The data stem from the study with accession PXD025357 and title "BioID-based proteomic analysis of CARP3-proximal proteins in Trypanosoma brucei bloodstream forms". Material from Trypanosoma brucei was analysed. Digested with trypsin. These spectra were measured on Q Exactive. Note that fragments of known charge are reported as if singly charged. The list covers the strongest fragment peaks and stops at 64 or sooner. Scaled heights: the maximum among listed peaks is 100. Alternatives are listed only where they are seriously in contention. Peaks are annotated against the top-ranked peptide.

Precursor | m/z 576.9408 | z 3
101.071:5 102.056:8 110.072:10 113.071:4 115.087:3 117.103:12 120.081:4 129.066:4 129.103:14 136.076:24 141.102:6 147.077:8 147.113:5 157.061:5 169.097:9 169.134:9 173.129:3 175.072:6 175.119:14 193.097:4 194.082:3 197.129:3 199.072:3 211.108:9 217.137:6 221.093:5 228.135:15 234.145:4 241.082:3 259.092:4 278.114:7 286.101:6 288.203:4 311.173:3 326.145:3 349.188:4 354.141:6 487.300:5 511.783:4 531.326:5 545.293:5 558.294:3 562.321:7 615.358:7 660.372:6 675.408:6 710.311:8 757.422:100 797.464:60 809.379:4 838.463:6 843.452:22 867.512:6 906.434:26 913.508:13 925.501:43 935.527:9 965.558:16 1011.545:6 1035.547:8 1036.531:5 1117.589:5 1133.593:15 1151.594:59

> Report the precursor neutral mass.
Multiplying (m/z − 1.00728) by 3 gives a neutral mass of 1727.801 Da.

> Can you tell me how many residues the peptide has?
Number of residues: 15.

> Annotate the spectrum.
- 175.119: y1 +R
- 531.326: y4 +EVK
- 660.372: y5 +E
- 757.422: y6 +P
- 913.508: y8 +GV
- 1133.593: y10 +GY
- 175.072: b2 +SS
- 558.294: y10-H2O²⁺
- 157.061: b2-H2O
- 286.101: b3-H2O
- 147.077: a2
- 278.114: int(GYG)
- 102.056: Imm-E
- 136.076: Imm-Y

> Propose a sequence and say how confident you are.
SSEEYGYGVPEEVKR
Chance of being right: 99%
Alternatives: none found

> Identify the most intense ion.
At m/z 757.422 the ion is y6, which denotes the last 6 residues (PEEVKR), charge 1+.

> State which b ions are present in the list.
b2.